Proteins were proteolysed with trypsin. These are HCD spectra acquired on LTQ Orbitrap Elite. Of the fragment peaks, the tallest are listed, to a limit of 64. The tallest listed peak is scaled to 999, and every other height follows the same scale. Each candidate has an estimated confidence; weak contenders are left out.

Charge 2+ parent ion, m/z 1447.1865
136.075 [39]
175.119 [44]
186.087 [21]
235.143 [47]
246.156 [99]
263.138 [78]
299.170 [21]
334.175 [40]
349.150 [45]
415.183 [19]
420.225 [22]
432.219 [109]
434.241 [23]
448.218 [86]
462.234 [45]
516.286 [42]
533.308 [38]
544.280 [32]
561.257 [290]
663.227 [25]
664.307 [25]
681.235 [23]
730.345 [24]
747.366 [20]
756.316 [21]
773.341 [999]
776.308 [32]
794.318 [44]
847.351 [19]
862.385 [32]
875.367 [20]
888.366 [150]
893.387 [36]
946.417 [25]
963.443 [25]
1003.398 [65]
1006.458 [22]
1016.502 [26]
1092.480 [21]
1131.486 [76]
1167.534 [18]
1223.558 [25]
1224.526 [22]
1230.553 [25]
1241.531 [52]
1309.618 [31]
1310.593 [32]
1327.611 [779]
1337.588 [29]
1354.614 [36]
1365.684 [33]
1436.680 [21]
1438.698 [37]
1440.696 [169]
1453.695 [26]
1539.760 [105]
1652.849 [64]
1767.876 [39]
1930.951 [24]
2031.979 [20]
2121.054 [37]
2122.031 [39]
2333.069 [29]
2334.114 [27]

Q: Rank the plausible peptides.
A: VYANIGEDTYDIVIPVKDDPDEGEAR (0.99)

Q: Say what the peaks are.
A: {"175.119": "y1", "246.156": "y2", "432.219": "y4", "561.257": "y5", "773.341": "y7", "888.366": "y8", "1003.398": "y9", "1131.486": "y10", "1230.553": "y11", "1327.611": "y12", "1440.696": "y13", "1539.760": "y14", "1652.849": "y15", "1767.876": "y16", "1930.951": "y17", "2031.979": "y18", "1016.502": "y18^2", "2333.069": "y21", "263.138": "b2", "334.175": "b3", "448.218": "b4", "747.366": "b7", "862.385": "b8", "963.443": "b9", "1241.531": "b11", "1354.614": "b12", "1453.695": "b13", "2121.054": "b19", "756.316": "y7-NH3", "1310.593": "y12-NH3", "544.280": "b5-NH3", "730.345": "b7-NH3", "946.417": "b9-NH3", "1337.588": "b12-NH3", "235.143": "a2", "420.225": "a4", "186.087": "internal-AN", "299.170": "internal-ANI", "349.150": "internal-YAN", "415.183": "internal-IGED", "462.234": "internal-YANI", "136.075": "immonium Y"}

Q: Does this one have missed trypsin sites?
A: After K17; 1 in total.

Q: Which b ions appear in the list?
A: b2, b3, b4, b7, b8, b9, b11, b12, b13 and b19.

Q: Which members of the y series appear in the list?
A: y1, y2, y4, y5, y7, y8, y9, y10, y11, y12, y13, y14, y15, y16, y17, y18 and y21.